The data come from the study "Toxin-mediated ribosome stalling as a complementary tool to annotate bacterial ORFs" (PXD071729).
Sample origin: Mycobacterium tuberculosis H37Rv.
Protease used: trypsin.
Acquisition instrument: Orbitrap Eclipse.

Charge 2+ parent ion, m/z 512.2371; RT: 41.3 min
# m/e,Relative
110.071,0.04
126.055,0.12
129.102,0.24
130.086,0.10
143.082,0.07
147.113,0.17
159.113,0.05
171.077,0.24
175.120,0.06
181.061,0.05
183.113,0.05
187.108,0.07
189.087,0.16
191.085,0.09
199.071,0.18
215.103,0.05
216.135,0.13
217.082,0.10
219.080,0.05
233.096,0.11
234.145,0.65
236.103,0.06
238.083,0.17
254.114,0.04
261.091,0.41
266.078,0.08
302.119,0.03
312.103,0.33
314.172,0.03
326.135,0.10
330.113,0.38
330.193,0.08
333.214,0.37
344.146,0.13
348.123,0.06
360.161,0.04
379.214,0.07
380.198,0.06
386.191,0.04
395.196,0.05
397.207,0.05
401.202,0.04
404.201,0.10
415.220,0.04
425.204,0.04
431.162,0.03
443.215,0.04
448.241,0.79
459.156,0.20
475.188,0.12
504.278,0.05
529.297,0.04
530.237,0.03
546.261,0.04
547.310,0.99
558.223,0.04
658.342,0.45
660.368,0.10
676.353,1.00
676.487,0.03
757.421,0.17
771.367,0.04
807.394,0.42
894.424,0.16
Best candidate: ESMEVDVSK
Confidence in the match: firm
Theoretical neutral mass: 1022.4590 Da | Mass error: +0.6 ppm | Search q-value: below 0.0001 | Neutral mass: 1022.460 Da
Identified fragments: 147.113 y1, 234.145 y2, 333.214 y3, 448.241 y4, 547.310 y5, 676.353 y6, 807.394 y7, 404.201 y7²⁺, 894.424 y8, 217.082 b2, 348.123 b3, 129.102 y1-H2O, 130.086 y1-NH3, 216.135 y2-H2O, 529.297 y5-H2O, 658.342 y6-H2O, 395.196 y7-H2O²⁺, 199.071 b2-H2O, 330.113 b3-H2O, 459.156 b4-H2O, 558.223 b5-H2O, 189.087 a2, 159.113 internal-VS-CO, 187.108 internal-VS, 191.085 internal-SM-CO, 215.103 internal-VD, 219.080 internal-SM, 233.096 internal-ME-CO, 261.091 internal-ME, 314.172 internal-VDV, 326.135 internal-EVD-H2O, 344.146 internal-EVD, 360.161 internal-MEV, 401.202 internal-VDVS, 443.215 internal-EVDV, 475.188 internal-MEVD